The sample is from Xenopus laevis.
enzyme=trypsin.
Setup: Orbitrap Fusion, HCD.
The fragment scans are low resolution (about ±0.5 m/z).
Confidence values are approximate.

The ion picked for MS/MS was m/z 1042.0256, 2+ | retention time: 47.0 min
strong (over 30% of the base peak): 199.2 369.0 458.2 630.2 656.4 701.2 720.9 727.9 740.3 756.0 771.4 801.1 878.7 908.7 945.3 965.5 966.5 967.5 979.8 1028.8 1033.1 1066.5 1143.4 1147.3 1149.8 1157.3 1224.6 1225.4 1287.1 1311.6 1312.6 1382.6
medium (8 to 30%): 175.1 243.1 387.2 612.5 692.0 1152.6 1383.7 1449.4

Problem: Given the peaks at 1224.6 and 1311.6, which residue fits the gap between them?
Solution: The residue mass of serine (S) is 87.0, which matches the gap of 87.0.

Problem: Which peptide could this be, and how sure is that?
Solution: (ac)-AESGADGAASGTTGPAPGKGLIR, almost certain, 99%

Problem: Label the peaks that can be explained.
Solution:
756.0  y17++
1311.6  y14+
740.3  y7+
1382.6  y15+
908.7  y9+
458.2  y4+ or b5+
1033.1  parent-H2O++
1066.5  y11+
369.0  b4-H2O+
1312.6  y14+ iso1
965.5  y10+
701.2  b8+
630.2  b7+
1157.3  b14-H2O+
1224.6  y13+
656.4  y14++
612.5  y13++ or b7-H2O+
1383.7  y15+ iso1
175.1  y1+
692.0  y15++
243.1  b2+
387.2  b4+

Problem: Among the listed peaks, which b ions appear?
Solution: b2, b4, b7 and b8.

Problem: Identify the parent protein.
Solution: Ubiquilin-4 (XDRP1, Q6GN89), residues 2 to 24; the same sequence is also encoded elsewhere (other genes: 1).

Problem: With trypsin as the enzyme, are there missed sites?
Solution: Missed after K19; count 1.

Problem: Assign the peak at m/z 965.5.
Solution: The ion y10+ accounts for m/z 965.5: the last 10 residues (GPAPGKGLIR), charge 1+.